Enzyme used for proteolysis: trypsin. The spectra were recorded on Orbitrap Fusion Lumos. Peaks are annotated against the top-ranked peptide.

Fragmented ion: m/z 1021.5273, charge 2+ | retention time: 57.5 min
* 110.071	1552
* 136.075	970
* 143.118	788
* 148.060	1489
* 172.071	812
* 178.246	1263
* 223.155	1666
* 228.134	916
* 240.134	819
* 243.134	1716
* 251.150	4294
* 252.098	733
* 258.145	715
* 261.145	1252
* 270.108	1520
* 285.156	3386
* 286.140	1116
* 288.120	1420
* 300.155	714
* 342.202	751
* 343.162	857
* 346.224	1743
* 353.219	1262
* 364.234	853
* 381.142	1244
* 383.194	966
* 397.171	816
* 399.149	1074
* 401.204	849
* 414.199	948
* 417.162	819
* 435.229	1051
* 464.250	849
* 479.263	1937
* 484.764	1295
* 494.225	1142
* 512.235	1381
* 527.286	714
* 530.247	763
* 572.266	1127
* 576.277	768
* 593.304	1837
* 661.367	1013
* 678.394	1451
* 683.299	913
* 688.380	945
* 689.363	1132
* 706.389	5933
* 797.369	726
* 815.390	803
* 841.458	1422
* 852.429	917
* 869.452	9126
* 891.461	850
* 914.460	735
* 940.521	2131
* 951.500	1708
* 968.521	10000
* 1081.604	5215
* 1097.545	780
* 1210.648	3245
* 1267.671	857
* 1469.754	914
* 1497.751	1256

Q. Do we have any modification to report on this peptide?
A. No reportable modification.

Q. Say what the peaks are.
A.
148.06 → y1
261.15 → y2
251.15 → b2
364.23 → b3
479.26 → b4
593.30 → b5
706.39 → b6
869.45 → b7
968.52 → b8
1081.60 → b9
1210.65 → b10
1267.67 → b11
1497.75 → b13
891.46 → b16^2
243.13 → y2-H2O
300.16 → y3-H2O
414.20 → y4-H2O
527.29 → y5-H2O
346.22 → b3-H2O
576.28 → b5-NH3
688.38 → b6-H2O
689.36 → b6-NH3
852.43 → b7-NH3
951.50 → b8-NH3
223.16 → a2
678.39 → a6
841.46 → a7
940.52 → a8
172.07 → int. NG
228.13 → int. NL
270.11 → int. EGT-H2O
285.16 → int. LNG
288.12 → int. EGT
342.20 → int. LLD
343.16 → int. LDN
401.20 → int. IEGT
417.16 → int. EGTE
110.07 → Imm-H
136.08 → Imm-Y

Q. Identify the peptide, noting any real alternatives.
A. HLLDNLYVIEGTELNGLE (99%)

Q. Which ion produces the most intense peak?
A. m/z 968.521: b8, the first 8 residues (HLLDNLYV), charge 1+.

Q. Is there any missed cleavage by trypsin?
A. Zero missed sites.